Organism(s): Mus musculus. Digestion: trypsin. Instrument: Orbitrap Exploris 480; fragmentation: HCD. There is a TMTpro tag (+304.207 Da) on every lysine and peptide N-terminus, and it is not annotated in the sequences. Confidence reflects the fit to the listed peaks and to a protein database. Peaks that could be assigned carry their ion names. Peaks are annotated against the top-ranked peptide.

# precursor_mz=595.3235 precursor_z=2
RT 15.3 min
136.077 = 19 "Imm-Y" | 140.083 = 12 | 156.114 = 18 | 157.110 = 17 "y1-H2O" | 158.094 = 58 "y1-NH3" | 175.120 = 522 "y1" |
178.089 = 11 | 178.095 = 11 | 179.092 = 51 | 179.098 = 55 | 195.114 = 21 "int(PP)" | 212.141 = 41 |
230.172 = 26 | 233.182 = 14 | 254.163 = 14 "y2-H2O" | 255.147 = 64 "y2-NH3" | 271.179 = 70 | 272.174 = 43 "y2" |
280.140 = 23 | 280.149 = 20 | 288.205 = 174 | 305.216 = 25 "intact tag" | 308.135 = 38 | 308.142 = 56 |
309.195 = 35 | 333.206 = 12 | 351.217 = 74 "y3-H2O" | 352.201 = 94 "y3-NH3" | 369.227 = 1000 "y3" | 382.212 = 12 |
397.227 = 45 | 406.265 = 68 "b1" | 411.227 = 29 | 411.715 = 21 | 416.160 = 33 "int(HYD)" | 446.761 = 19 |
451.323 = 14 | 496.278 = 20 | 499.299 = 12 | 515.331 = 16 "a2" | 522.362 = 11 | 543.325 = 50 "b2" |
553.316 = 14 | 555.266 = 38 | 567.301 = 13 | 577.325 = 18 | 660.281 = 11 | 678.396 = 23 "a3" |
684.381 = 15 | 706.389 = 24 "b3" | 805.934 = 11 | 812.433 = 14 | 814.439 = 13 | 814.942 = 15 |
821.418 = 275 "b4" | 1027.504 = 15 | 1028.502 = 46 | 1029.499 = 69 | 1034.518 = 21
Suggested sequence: THYDPPR (prob. 0.99)
Molecular formula: C47[13C]7H81N13[15N]2O15; Calculated monoisotopic mass: 1188.6212 Da; Intensity explained: 68%; Bonds covered: 6 of 6; Observed mass: 1188.632 Da